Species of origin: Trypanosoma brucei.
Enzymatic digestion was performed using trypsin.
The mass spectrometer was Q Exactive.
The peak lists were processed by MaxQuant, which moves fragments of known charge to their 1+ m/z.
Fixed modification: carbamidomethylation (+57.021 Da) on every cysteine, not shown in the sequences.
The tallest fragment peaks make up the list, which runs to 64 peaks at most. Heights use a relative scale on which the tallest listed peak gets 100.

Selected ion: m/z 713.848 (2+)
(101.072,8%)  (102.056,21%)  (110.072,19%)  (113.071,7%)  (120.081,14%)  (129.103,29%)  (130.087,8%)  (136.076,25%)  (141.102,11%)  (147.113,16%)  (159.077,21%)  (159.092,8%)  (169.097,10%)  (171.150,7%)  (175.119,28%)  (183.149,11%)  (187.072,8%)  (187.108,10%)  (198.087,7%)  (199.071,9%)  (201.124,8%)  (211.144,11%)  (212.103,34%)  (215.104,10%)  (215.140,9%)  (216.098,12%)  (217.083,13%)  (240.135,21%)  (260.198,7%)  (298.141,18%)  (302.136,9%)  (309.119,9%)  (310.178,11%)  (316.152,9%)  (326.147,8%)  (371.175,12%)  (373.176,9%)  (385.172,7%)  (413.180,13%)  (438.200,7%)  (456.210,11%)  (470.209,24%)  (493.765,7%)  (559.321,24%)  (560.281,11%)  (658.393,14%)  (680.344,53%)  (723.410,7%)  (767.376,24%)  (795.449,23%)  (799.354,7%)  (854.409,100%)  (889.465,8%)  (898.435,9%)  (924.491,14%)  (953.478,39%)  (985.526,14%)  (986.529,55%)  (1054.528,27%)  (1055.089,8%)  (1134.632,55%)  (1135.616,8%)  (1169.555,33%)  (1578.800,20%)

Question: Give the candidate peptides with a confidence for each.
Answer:
* ASVDTVSSPLCYK (prob. 99%)

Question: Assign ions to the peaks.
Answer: 147.11 -> y1+ | 310.18 -> y2+ | 470.21 -> y3+ | 680.34 -> y5+ | 767.38 -> y6+ | 854.41 -> y7+ | 953.48 -> y8+ | 1054.53 -> y9+ | 1169.56 -> y10+ | 159.08 -> b2+ | 373.18 -> b4+ | 129.10 -> y1-H2O+ | 130.09 -> y1-NH3+ | 240.14 -> b3-H2O+ | 456.21 -> b5-H2O+ | 298.14 -> internal VDT-H2O | 302.14 -> internal SVD | 316.15 -> internal VDT | 371.18 -> internal PLC | 136.08 -> imm. Y

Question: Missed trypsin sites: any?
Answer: There are none.

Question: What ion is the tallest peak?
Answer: m/z 854.409 is due to y7+, that is, the last 7 residues (SSPLCYK), charge 1+.

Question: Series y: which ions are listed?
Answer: y1, y2, y3, y5, y6, y7, y8, y9 and y10.